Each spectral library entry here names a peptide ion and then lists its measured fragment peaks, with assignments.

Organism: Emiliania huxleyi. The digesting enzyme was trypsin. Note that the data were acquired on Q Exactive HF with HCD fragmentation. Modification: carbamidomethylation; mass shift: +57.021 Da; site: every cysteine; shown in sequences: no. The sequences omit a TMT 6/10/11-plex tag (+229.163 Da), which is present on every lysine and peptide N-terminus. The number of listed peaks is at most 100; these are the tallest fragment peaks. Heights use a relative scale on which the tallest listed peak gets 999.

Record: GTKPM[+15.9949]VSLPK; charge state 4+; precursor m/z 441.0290
734.432 [26]
720.376 [19]
706.434 [17]
688.423 [18]
635.361 [406]
607.366 [120]
605.369 [44]
604.365 [17]
591.335 [37]
588.346 [28] b7 2+
586.341 [22]
579.342 [43] b7-H2O 2+
556.348 [43]
547.343 [131]
544.831 [29] b6 2+
542.350 [38]
530.833 [28]
512.831 [50]
506.318 [206]
498.834 [73]
495.297 [155] b5 2+
492.266 [38]
478.323 [52]
475.345 [42]
473.329 [527] y2
472.325 [16]
463.297 [169]
455.318 [17] y2-H2O
449.300 [173]
449.280 [87]
448.798 [24]
448.276 [61]
430.290 [17]
430.250 [33]
421.777 [35] b4 2+
420.281 [16]
413.185 [28]
405.266 [19]
393.234 [17]
388.240 [23] b2
386.260 [19]
377.239 [36]
376.276 [465] y1
373.253 [999] b3 2+
372.751 [112]
371.234 [26]
365.231 [47]
364.247 [48] b3-H2O 2+
359.255 [283]
359.214 [28]
358.753 [22]
358.229 [39]
356.234 [25]
355.899 [19]
355.885 [25]
351.240 [51]
345.197 [31]
343.255 [271]
332.892 [142]
332.557 [20]
331.255 [16]
317.203 [18]
315.260 [111]
313.244 [25]
301.244 [31]
301.208 [16]
280.220 [24]
248.181 [227]
247.197 [18]
246.145 [34]
245.096 [56]
241.082 [22]
237.168 [250] y2 2+
230.170 [834] cleaved tag
229.167 [30]
188.160 [45]
187.108 [19]
187.072 [39]
186.153 [40]
184.061 [20]
183.149 [20]
183.113 [45]
181.097 [32]
176.160 [34]
175.119 [46]
173.150 [52]
173.129 [16]
170.045 [29]
169.097 [17]
166.086 [48]
161.092 [17]
159.077 [15]
155.118 [32]
153.103 [30]
147.077 [574]
136.076 [65]
120.081 [154]
110.072 [50]
102.055 [80]
101.072 [42]
Estimated confidence: very strong

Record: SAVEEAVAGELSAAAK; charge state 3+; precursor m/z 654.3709
1406.448 [34]
986.538 [52] b8
926.550 [32]
915.499 [145] b7
816.431 [396] b6
813.466 [31]
798.419 [45] b6-H2O
745.393 [249] b5
718.434 [58]
717.414 [55]
689.419 [35]
676.420 [137] y5
638.350 [31]
616.351 [155] b4
603.408 [31]
590.268 [113]
589.387 [153] y4
554.351 [47]
522.282 [34]
518.351 [356] y3
493.772 [47]
490.323 [62]
487.308 [175] b3
458.253 [197]
457.298 [235]
447.313 [587] y2
446.310 [31]
433.297 [64]
429.303 [28] y2-H2O
408.719 [316]
408.266 [45]
399.714 [28]
388.240 [82] b2
377.239 [116]
376.276 [711] y1
375.273 [27]
373.200 [193]
364.195 [33]
359.249 [29] y1-NH3
349.244 [118]
343.255 [95]
317.203 [51] b1
315.260 [30]
312.156 [166]
308.679 [65]
301.207 [48]
279.134 [27]
273.213 [47]
259.092 [45]
258.109 [98] int AGE
254.150 [56]
248.181 [170]
247.197 [30]
243.134 [48]
242.150 [32] int AVA
241.082 [43]
240.098 [34] int AGE-H2O
230.170 [999] cleaved tag
230.114 [29] int SAA
229.167 [33]
229.119 [31]
228.135 [33] int VAG
225.124 [35]
215.139 [44]
212.103 [33] int SAA-H2O
201.124 [46]
201.087 [28]
197.129 [109]
196.170 [29]
188.160 [78]
187.108 [60]
187.072 [132]
186.153 [62]
183.113 [52]
182.082 [34]
181.159 [42]
181.061 [42]
178.054 [249]
176.160 [63]
175.156 [27]
175.119 [283]
173.150 [64]
173.129 [30]
171.113 [40]
170.045 [67]
169.134 [96]
169.097 [27]
167.082 [28]
159.092 [96]
159.077 [62]
158.093 [54]
156.077 [73]
143.118 [49]
141.066 [29]
136.076 [135]
132.081 [29]
120.081 [184]
116.071 [27]
110.072 [67]
102.055 [101] Imm-E
Estimated confidence: very strong

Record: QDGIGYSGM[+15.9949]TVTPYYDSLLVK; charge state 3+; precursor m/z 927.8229
2683.746 [17]
1405.655 [26]
1405.550 [82]
1091.540 [17]
1066.635 [42] y7
1007.501 [92] b8
989.489 [22] b8-H2O
950.481 [72] b7
932.467 [44] b7-H2O
903.572 [61] y6
863.448 [119] b6
835.452 [64] a6
788.542 [24] y5
701.513 [52] y4
700.383 [207] b5
647.393 [16]
646.326 [16]
643.362 [251] b4
622.827 [19]
615.367 [125] a4
597.324 [18]
588.429 [321] y3
539.214 [69] int PYYD
530.278 [123] b3
529.319 [38]
495.249 [18]
477.324 [20]
475.345 [620] y2
475.326 [21]
473.330 [43]
473.256 [192] b2
466.738 [24]
463.309 [16]
447.313 [21]
430.286 [20]
424.187 [47] int PYY
376.276 [999] y1
375.273 [46]
375.134 [40]
371.230 [20]
366.130 [24] int YDS
362.172 [24] int TPY
359.249 [47] y1-NH3
358.229 [80] b1
344.213 [132]
343.255 [55]
331.255 [46]
330.234 [23] a1
317.203 [17]
316.218 [48]
315.259 [17]
302.172 [49] int TVT
301.208 [52]
299.139 [53]
290.146 [64]
290.114 [46]
288.102 [62]
279.098 [22] int YD
273.213 [36]
263.192 [24]
261.124 [225] int PY
252.135 [37]
248.181 [114]
240.135 [23]
233.129 [338] int PY-CO
232.969 [20]
231.080 [88]
230.171 [799] cleaved tag
224.103 [64]
214.119 [16]
212.103 [21]
211.144 [21]
210.088 [17]
201.124 [116] int TV
199.108 [44] int TP
195.113 [20]
195.077 [19]
188.160 [64]
186.153 [61]
185.092 [55]
183.150 [40]
183.113 [21] int TV-H2O
181.097 [51] int TP-H2O
176.160 [72]
175.119 [157]
173.150 [73]
173.129 [85] int TV-CO
171.113 [23] int GI
169.098 [69]
167.082 [36]
159.092 [58]
155.082 [23]
141.102 [51]
136.076 [434] Imm-Y
136.073 [21]
120.081 [118]
119.049 [54]
115.087 [40]
113.071 [45]
110.072 [19]
Estimated confidence: very strong

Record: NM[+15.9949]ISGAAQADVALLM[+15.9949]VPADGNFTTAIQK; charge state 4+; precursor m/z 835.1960
1406.742 [41]
1018.521 [42] b8
890.550 [65] y6
890.462 [182] b7
826.464 [33] b7-CH4SO
819.424 [269] b6
789.503 [67] y5
755.425 [35] b6-CH4SO
748.386 [104] b5
691.365 [79] b4
688.456 [145] y4
687.849 [62]
652.330 [72]
617.419 [362] y3
604.334 [180] b3
602.796 [92]
602.258 [52] int PADGNF
593.791 [29]
591.335 [29]
589.387 [65]
545.283 [199]
532.367 [39]
528.336 [31]
510.265 [46]
509.764 [44]
504.335 [667] y2
503.333 [29]
491.249 [84] b2
487.309 [251] y2-NH3
486.324 [112] y2-H2O
477.324 [57]
475.346 [44]
455.189 [79] int PADGN
445.734 [305]
438.163 [39]
410.216 [294]
410.167 [41]
401.211 [29]
386.167 [100] int AQAD
376.276 [999] y1
375.273 [36]
374.697 [52]
374.212 [34] int LLM[+15.9949]
369.141 [76]
365.692 [147]
359.250 [36] y1-NH3
344.214 [37] b1
343.254 [56]
341.146 [41] int PADG
337.181 [27]
329.240 [41]
315.130 [123] int QAD
309.213 [44] y3 2+
302.671 [41]
301.245 [33]
297.120 [36]
286.140 [44] int ADV
284.124 [108] int PAD
273.213 [28]
271.141 [37] int AAQ
263.140 [44]
261.127 [74] int M[+15.9949]I
256.130 [59]
248.181 [78]
244.158 [34] y2-NH3 2+
243.666 [31]
242.150 [33] int IQ
230.171 [601] cleaved tag
229.155 [141]
228.135 [39]
226.119 [30]
219.117 [65]
216.098 [36] int SGA
213.087 [43]
200.103 [211] int AQ
199.181 [32]
197.129 [47] int VP
188.160 [33]
187.108 [52]
186.153 [35]
185.129 [35] int AL
185.092 [82]
183.150 [30]
183.077 [56]
180.102 [138]
179.049 [28]
175.119 [58]
173.150 [40]
173.093 [38] int TA
169.134 [28] int VP-CO
169.097 [75] int PA
167.082 [46]
159.092 [46]
159.077 [29]
157.134 [82] int AL-CO
155.082 [49] int TA-H2O
143.118 [29]
141.102 [78] int PA-CO
136.076 [100]
120.081 [276] Imm-F
Estimated confidence: very strong

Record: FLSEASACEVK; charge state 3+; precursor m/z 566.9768
864.466 [53] b6
846.456 [104] b6-H2O
791.414 [48]
777.435 [103] b5
764.417 [60] y4
706.398 [296] b4
688.388 [56] b4-H2O
678.403 [80] a4
675.357 [36]
660.392 [33]
629.383 [40]
612.383 [219]
604.387 [144] y3
591.371 [30]
587.324 [143]
586.377 [53] y3-H2O
577.355 [131] b3
559.348 [79] b3-H2O
549.420 [81]
515.331 [45]
513.335 [72]
503.282 [35]
490.323 [190] b2
487.308 [34]
478.286 [31]
475.345 [498] y2
473.329 [104]
462.329 [36] a2
458.281 [178]
447.313 [54]
402.245 [47]
386.260 [30]
377.239 [175] b1
376.276 [920] y1
359.250 [49] y1-NH3
359.213 [37]
349.244 [49] a1
344.698 [45]
343.254 [80]
331.254 [40]
329.239 [45]
317.203 [55]
315.259 [54]
313.244 [29]
301.244 [47]
301.208 [34]
297.156 [58]
290.081 [93]
273.213 [38]
273.108 [35]
272.070 [28]
270.109 [31]
262.086 [50]
255.098 [85]
252.098 [32]
248.181 [157]
247.197 [62]
243.145 [32]
237.168 [30]
235.119 [78]
230.170 [999] cleaved tag
229.167 [30]
229.155 [67]
228.098 [42]
226.119 [46]
217.082 [33]
215.049 [39]
212.103 [29]
211.144 [36]
199.072 [136]
199.054 [34]
188.160 [86]
187.145 [31]
186.153 [62]
183.149 [83]
183.113 [83]
183.077 [46]
181.061 [34]
176.160 [73]
175.119 [250]
173.150 [74]
173.092 [38]
169.097 [79]
159.092 [40]
159.077 [51]
158.093 [70]
155.082 [80]
153.066 [31]
141.102 [65]
141.066 [80]
136.076 [86]
133.043 [163] Imm-C(cam)
120.081 [359] Imm-F
116.071 [57]
116.017 [39]
115.087 [40]
113.071 [43]
110.072 [41]
102.055 [109] Imm-E
101.072 [40]
Estimated confidence: very strong